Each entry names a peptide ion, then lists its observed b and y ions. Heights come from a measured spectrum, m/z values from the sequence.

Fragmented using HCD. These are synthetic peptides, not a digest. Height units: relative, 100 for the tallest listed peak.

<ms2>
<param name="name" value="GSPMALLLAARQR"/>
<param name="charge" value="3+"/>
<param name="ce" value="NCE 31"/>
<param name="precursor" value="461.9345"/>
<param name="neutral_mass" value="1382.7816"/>
<MZ>145.061 175.119 242.114 301.180 303.178 357.722 470.806 506.325 530.316 571.845 601.353 620.371 714.437 827.521 940.605</MZ>
<height>7 5 1 1 1 3 17 100 1 94 2 64 2 1 1</height>
<ion>"b2" "y1" "b3" "y5(2+)" "y2" "y6(2+)" "y8(2+)" "y9(2+)" "y4" "y10(2+)" "y5" "y11(2+)" "y6" "y7" "y8"</ion>
</ms2>

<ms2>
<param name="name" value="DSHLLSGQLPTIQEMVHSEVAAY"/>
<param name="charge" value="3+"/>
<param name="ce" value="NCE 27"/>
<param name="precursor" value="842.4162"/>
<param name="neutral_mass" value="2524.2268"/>
<MZ>182.081 253.118 324.155 340.125 419.706 453.209 476.248 566.293 575.299 653.325 760.391 838.405 951.489 1052.012 1101.547 1137.065 1172.584</MZ>
<height>100 64 13 13 8 26 8 33 11 9 11 25 63 93 97 98 49</height>
<ion>"y1" "y2" "y3" "b3" "b8(2+)" "b4" "b9(2+)" "b5" "b11(2+)" "b6" "b14(2+)" "b8" "b9" "b19(2+)" "b20(2+)" "b21(2+)" "b22(2+)"</ion>
</ms2>

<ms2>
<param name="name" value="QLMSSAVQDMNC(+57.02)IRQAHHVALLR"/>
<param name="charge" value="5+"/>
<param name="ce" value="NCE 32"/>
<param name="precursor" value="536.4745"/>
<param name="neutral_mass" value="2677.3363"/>
<MZ>175.119 242.150 354.729 373.190 423.259 472.324 491.945 529.960 547.254 571.393 573.640 600.857 611.982 618.292 654.668 657.399 687.691 708.452 711.370 769.392 794.436 845.510 859.956 917.470 981.499</MZ>
<height>28 22 55 12 9 50 6 22 7 57 51 21 100 37 83 10 9 37 8 12 33 8 20 26 8</height>
<ion>"y1" "b2" "y6(2+)" "b3" "y7(2+)" "y4" "y12(3+)" "y13(3+)" "b5" "y5" "y14(3+)" "y10(2+)" "y15(3+)" "b6" "y16(3+)" "y11(2+)" "y17(3+)" "y6" "y18(3+)" "y20(3+)" "y13(2+)" "y7" "y14(2+)" "y15(2+)" "y16(2+)"</ion>
</ms2>

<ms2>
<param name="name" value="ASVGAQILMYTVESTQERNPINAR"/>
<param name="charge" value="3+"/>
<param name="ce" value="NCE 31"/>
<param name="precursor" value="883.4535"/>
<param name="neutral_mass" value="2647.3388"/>
<MZ>159.076 175.119 258.145 315.166 386.203 514.262 549.294 570.336 627.346 643.334 684.379 707.855 757.390 807.913 840.480 889.445 954.965 1011.507 1068.049 1088.539 1132.079 1167.597 1196.108 1198.629 1245.642</MZ>
<height>5 22 4 7 6 5 4 11 4 12 8 5 10 20 3 40 51 100 48 3 28 18 38 6 4</height>
<ion>"b2" "y1" "b3" "b4" "b5" "b6" "y9(2+)" "y5" "b7" "y11(2+)" "y6" "y12(2+)" "y13(2+)" "y14(2+)" "y7" "y15(2+)" "y16(2+)" "y17(2+)" "y18(2+)" "b20(2+)" "y19(2+)" "y20(2+)" "y21(2+)" "y10" "y22(2+)"</ion>
</ms2>

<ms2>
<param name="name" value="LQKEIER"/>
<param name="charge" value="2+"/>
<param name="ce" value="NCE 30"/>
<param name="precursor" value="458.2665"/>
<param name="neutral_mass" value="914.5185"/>
<MZ>175.119 242.150 337.695 417.246 546.288 674.383 802.442</MZ>
<height>22 24 21 8 41 100 8</height>
<ion>"y1" "b2" "y5(2+)" "y3" "y4" "y5" "y6"</ion>
</ms2>

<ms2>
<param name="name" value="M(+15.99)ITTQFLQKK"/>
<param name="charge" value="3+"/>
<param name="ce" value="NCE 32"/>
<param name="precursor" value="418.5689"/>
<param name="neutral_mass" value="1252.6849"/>
<MZ>147.113 258.679 261.127 275.208 332.213 362.174 396.242 403.266 446.766 463.222 497.290 516.350 663.419 791.477 892.525</MZ>
<height>100 11 27 67 12 10 9 38 29 5 24 68 55 19 6</height>
<ion>"y1" "y4(2+)" "b2" "y2" "y5(2+)" "b3" "y6(2+)" "y3" "y7(2+)" "b4" "y8(2+)" "y4" "y5" "y6" "y7"</ion>
</ms2>

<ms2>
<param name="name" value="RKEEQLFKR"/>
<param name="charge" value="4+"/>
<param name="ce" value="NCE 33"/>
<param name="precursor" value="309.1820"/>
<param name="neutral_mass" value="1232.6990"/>
<MZ>143.105 175.119 207.627 225.645 282.187 285.203 303.214 336.177 414.246 450.282 543.289 563.366 671.347 691.425</MZ>
<height>2 100 2 4 2 15 62 4 6 48 12 17 12 4</height>
<ion>"b2(2+)" "y1" "b3(2+)" "y3(2+)" "y4(2+)" "b2" "y2" "b5(2+)" "b3" "y3" "b4" "y4" "b5" "y5"</ion>
</ms2>

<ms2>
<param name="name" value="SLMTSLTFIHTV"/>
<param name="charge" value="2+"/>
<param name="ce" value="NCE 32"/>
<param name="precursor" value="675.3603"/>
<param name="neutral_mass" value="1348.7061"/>
<MZ>110.071 201.123 219.134 332.164 356.193 433.212 469.277 509.782 520.244 566.297 575.302 616.345 633.328 717.393 830.477 917.509 1018.557 1131.587 1149.597</MZ>
<height>17 100 7 19 76 12 15 1 3 12 3 18 2 52 32 44 54 13 34</height>
<ion>"imm(H)" "b2" "y2" "b3" "y3" "b4" "y4" "y9(2+)" "b5" "b10(2+)" "y10(2+)" "y5" "b6" "y6" "y7" "y8" "y9" "b10" "y10"</ion>
</ms2>

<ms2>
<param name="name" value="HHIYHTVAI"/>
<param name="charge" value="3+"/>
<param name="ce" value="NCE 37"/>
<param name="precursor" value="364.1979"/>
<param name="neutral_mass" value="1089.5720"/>
<MZ>132.102 138.066 203.139 275.125 276.140 344.669 388.209 395.193 551.273 688.331</MZ>
<height>84 11 12 100 16 66 51 21 85 13</height>
<ion>"y1" "b2(2+)" "y2" "b2" "b4(2+)" "b5(2+)" "b3" "b6(2+)" "b4" "b5"</ion>
</ms2>

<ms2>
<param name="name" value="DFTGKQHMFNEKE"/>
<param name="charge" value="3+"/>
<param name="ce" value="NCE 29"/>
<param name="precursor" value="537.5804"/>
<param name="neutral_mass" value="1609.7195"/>
<MZ>148.060 263.103 276.155 364.150 399.179 405.198 407.696 467.708 473.216 519.241 546.750 595.785 603.772 624.296 666.309 668.293 674.819 677.325 732.340 748.354 797.350 814.384 934.409</MZ>
<height>28 22 12 6 4 4 14 3 9 10 3 4 5 36 31 8 100 6 6 2 10 8 5</height>
<ion>"y1" "b2" "y2" "b3" "y6(2+)" "y3" "b7(2+)" "y7(2+)" "b8(2+)" "y4" "b9(2+)" "y9(2+)" "b10(2+)" "y10(2+)" "y5" "b11(2+)" "y11(2+)" "b6" "b12(2+)" "y12(2+)" "y6" "b7" "y7"</ion>
</ms2>

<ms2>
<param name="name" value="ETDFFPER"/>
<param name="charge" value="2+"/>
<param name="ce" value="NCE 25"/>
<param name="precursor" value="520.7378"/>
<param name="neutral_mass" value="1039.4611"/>
<MZ>175.119 231.098 274.645 304.162 346.124 348.179 401.214 405.693 456.217 493.193 548.283 640.261 695.351 810.378 911.426</MZ>
<height>4 5 2 2 4 2 100 1 1 2 53 1 14 23 2</height>
<ion>"y1" "b2" "y4(2+)" "y2" "b3" "y5(2+)" "y3" "y6(2+)" "y7(2+)" "b4" "y4" "b5" "y5" "y6" "y7"</ion>
</ms2>

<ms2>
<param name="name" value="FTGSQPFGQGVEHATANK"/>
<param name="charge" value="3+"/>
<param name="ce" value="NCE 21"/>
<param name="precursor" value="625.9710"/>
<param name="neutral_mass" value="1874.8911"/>
<MZ>147.113 249.123 261.156 306.145 321.172 385.693 393.177 463.738 521.235 556.278 629.812 641.337 678.339 742.368 770.379 785.884 814.395 864.919 926.469</MZ>
<height>2 22 1 1 1 1 4 2 16 4 4 1 100 10 1 8 74 15 1</height>
<ion>"y1" "b2" "y2" "b3" "y6(2+)" "y7(2+)" "b4" "y9(2+)" "b5" "y11(2+)" "y12(2+)" "y6" "y13(2+)" "y14(2+)" "y7" "y15(2+)" "y16(2+)" "y17(2+)" "y9"</ion>
</ms2>

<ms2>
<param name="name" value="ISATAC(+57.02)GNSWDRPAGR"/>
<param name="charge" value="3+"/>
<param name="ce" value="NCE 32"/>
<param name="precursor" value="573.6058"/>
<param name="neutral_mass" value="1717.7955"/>
<MZ>175.119 201.123 272.160 278.669 373.208 400.230 472.738 529.760 556.331 558.271 638.286 673.805 724.328 759.847 772.849 803.363</MZ>
<height>10 17 2 6 2 10 3 2 13 22 49 55 57 84 1 100</height>
<ion>"y1" "b2" "b3" "y5(2+)" "b4" "y4" "y8(2+)" "y9(2+)" "y5" "y10(2+)" "y11(2+)" "y12(2+)" "y13(2+)" "y14(2+)" "b15(2+)" "y15(2+)"</ion>
</ms2>